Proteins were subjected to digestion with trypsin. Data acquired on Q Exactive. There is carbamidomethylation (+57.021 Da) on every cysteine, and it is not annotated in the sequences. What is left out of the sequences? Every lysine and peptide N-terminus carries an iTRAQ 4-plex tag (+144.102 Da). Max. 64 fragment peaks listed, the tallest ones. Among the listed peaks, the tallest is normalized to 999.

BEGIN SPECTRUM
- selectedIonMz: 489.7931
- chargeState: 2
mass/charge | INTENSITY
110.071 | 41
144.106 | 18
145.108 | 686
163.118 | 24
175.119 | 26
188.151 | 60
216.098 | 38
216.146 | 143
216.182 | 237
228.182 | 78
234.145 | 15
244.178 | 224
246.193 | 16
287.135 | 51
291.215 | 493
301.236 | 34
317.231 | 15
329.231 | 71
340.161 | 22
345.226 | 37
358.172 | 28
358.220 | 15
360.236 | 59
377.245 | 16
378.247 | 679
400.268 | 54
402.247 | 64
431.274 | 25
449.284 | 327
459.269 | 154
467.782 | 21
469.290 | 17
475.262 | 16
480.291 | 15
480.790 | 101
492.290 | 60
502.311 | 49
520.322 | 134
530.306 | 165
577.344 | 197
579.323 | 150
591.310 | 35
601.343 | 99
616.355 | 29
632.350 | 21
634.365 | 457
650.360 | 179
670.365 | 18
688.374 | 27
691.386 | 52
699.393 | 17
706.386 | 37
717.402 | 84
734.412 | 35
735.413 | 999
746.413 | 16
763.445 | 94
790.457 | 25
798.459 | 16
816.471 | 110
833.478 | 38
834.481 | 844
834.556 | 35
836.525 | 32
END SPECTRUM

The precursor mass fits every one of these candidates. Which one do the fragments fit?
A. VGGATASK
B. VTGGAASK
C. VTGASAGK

VTGGAASK, choice B.

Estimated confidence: 99%
Explained peaks:
- y7, 735.41
- whole tag, 145.11
- y2, 378.25
- y1, 291.22
- y6, 634.37
- y3, 449.28
- a1, 216.18
- b1, 244.18
- y5, 577.34
- b5, 530.31
- b4, 459.27
- y4, 520.32
- parent-18(2+), 480.79
- b6, 601.34
- y7-18, 717.40
- b3, 402.25
- y2-18, 360.24
- internal-TGGA, 287.14
- y4-18, 502.31
- internal-TGG, 216.10
- b2, 345.23
- y6-18, 616.36
- b7, 688.37
- y3-18, 431.27
- b7-18, 670.37
- a2, 317.23